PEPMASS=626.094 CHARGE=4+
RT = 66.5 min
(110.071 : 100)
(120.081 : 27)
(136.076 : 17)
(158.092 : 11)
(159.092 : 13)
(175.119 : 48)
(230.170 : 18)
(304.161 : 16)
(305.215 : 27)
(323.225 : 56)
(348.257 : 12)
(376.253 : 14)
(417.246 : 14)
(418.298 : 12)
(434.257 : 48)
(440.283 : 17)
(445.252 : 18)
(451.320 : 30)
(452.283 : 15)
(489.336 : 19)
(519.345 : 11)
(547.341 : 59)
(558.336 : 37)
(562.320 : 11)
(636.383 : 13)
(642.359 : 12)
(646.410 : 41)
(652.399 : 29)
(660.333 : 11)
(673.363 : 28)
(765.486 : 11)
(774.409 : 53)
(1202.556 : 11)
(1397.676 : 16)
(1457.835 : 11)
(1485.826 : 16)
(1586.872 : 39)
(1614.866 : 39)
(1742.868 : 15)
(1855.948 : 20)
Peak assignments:
m/z 175.12: y1
m/z 445.25: y4
m/z 558.34: y5
m/z 673.36: y6
m/z 774.41: y7
m/z 1742.87: y15
m/z 1855.95: y16
m/z 434.26: b1
m/z 547.34: b2
m/z 646.41: b3
m/z 1485.83: b10
m/z 1614.87: b11
m/z 158.09: y1-NH3
m/z 519.35: a2
m/z 1457.84: a10
m/z 1586.87: a11
m/z 305.22: cleaved tag
Potential peptides:
1. [+304.2071]-EIVIEERPSQELTDLNGVR - very high, 99%
Modified residues: a TMTpro tag on the N-terminus | Elemental formula: C101[13C]7H182N28[15N]2O37 | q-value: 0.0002 | Observed mass: 2500.347 Da

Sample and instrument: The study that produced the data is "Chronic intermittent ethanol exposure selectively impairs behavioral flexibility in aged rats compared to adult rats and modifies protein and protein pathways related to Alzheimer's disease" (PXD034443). Sample species: Rattus norvegicus. Recorded for this sample: material: hippocampus; time: aged (70 weeks old at start); tmt mix: ethanol gavage and water gavage rats; fraction: 12. The digestion used trypsin. Tandem mass spectra were obtained on Q Exactive HF.